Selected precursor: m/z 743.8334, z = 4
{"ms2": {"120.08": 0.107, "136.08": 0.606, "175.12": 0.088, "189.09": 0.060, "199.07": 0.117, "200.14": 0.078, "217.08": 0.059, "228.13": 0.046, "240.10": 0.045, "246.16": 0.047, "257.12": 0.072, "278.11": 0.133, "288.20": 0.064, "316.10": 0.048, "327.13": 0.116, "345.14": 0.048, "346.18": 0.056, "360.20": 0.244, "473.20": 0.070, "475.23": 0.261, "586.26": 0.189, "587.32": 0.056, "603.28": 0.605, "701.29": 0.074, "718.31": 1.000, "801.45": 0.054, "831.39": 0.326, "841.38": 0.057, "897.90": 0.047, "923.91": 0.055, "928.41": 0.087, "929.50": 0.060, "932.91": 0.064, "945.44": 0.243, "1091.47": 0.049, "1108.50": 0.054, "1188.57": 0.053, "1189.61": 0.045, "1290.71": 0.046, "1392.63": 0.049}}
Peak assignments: y1 (175.12); y2 (246.16); y3 (360.20); y4 (475.23); y5 (603.28); y6 (718.31); y7 (831.39); y8 (945.44); y9 (1108.50); b2 (217.08); b3 (345.14); b4 (473.20); b17++ (932.91); y5-NH3 (586.26); y6-NH3 (701.29); y8-NH3 (928.41); y9-NH3 (1091.47); b2-H2O (199.07); b3-H2O (327.13); b17-H2O++ (923.91); a2 (189.09); internal NL-CO (200.14); internal NL (228.13); internal QQ (257.12); internal YN (278.11); imm. F (120.08); imm. Y (136.08)
Peptide: DTQQGM(ox)YDAVLHVGDFAYNLDQDNAR
Assignment confidence: 90%
PTMs: oxidation on M6
Chemical formula: C126H186N36O46S
Explained intensity: 88%
Protein: Acid phosphatase type 7 (ACP7, Q6ZNF0)
Protein positions: 156-181
Species: Homo sapiens
Measured neutral mass: 2971.304 Da

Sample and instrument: The material is from Homo sapiens. Digested with trypsin. Acquired with HCD fragmentation.